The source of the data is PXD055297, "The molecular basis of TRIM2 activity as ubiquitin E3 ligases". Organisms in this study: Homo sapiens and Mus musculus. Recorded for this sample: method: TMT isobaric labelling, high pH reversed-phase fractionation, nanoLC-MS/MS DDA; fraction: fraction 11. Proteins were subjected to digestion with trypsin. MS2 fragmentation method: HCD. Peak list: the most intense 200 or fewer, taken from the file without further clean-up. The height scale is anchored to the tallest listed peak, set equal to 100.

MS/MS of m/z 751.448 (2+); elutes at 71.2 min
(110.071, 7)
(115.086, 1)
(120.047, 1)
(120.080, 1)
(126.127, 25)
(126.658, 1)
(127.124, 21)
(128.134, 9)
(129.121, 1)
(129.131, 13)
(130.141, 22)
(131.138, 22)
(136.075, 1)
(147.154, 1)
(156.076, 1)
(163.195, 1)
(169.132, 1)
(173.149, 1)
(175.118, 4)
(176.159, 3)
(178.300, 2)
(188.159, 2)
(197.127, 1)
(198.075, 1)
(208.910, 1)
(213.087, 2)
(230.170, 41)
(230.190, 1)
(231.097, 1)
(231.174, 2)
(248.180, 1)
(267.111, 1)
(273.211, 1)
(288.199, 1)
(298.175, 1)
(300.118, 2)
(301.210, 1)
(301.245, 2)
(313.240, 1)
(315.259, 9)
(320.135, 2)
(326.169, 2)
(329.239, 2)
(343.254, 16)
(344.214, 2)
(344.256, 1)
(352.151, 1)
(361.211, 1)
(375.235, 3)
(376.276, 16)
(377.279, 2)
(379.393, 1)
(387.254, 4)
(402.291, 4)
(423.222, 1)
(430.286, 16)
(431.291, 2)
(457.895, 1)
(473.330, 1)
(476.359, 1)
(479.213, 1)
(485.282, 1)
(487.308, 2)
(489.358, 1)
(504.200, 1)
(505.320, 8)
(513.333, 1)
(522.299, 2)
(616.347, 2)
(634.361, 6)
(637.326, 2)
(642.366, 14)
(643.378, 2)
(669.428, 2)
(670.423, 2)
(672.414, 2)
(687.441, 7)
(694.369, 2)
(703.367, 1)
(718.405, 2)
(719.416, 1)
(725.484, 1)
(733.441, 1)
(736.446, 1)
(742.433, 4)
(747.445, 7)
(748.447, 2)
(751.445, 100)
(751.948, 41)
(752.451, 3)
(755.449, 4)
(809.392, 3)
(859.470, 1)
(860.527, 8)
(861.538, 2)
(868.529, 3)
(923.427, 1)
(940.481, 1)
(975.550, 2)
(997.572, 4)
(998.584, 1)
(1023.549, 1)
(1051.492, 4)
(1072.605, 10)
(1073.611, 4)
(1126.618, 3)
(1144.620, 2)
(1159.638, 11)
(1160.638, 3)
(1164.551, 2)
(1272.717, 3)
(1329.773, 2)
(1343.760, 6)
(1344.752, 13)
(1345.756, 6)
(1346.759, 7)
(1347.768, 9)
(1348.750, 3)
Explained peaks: 376.276 y1, 505.320 y2, 634.361 y3, 747.445 y4, 860.527 y5, 975.550 y6, 1072.605 y7, 1159.638 y8, 343.254 b1, 430.286 b2, 642.366 b4, 755.449 b5, 868.529 b6, 997.572 b7, 1126.618 b8, 487.308 y2-18, 616.347 y3-18, 315.259 a1, 402.291 a2, 742.433 prec-18^2, 751.445 prec^2, 213.087 internal PD, 300.118 internal SPD, 326.169 internal PDI, 230.170 intact tag, 126.127 tag reporter, 127.124 tag reporter, 128.134 tag reporter, 129.131 tag reporter, 130.141 tag reporter, 131.138 tag reporter, 231.174 intact tag isotope, 344.256 b1 isotope, 377.279 y1 isotope, 431.291 b2 isotope, 748.447 y4 isotope, 751.948 prec^2 isotope, 752.451 prec^2 2nd isotope, 998.584 b7 isotope, 1073.611 y7 isotope, 1160.638 y8 isotope
Best match: [TMT6plex]-LSPDILEEK[TMT6plex]
Confidence: secure, 99%
Could also be: nothing close
PTMs: a TMT 6/10/11-plex tag on the N-terminus and a TMT 6/10/11-plex tag on K9 | Share of listed intensity explained: 74% | Backbone bonds with an ion: 8 of 8 | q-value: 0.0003 | Precursor neutral mass: 1500.881 Da | Order taken from the database: none